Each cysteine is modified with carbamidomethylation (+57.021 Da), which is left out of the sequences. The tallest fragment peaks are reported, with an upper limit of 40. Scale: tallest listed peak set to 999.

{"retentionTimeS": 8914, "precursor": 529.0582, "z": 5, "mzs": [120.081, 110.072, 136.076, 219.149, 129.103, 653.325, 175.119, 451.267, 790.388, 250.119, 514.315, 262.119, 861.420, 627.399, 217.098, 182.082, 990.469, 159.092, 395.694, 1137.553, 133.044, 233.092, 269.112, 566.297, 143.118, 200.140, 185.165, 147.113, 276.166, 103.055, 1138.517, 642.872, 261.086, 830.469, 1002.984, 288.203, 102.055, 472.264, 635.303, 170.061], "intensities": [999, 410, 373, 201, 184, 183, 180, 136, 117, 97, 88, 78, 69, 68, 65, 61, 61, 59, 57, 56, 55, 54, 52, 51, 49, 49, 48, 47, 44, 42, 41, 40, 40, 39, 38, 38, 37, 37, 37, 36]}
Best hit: VFNYNTLERVHMFEAHSDYIR
How sure: 0.90
Modifications: none
Molecular formula: C119H173N33O34S
Monoisotopic mass: 2640.2543 Da
Error: +0.1 ppm
Source protein: Coatomer subunit beta' (COPB2, P35606)
Residues: 83-103
Precursor neutral mass: 2640.255 Da
Order not fixed by the main ion series: V1-R9, V10-F13
Matched peaks: imm E 102.055 | imm H 110.072 | imm F 120.081 | imm Y 136.076 | y1 175.119 | a2 219.149 | internal FN 262.119 | y2 288.203 | y6^2 395.694 | y3 451.267 | y4 566.297 | y5-H2O 635.303 | y5 653.325 | y6 790.388 | y7 861.420 | y8 990.469 | b9 1137.553

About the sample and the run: Sample source (organism): Homo sapiens. Experimental condition: material: peripheral blood mononuclear cells; treatment: inflammatory stimulation; extract: cytoplasmic protein fraction; method: Q Exactive, shotgun LC-MS/MS. Digestion of the proteins employed trypsin. Frag. method: HCD.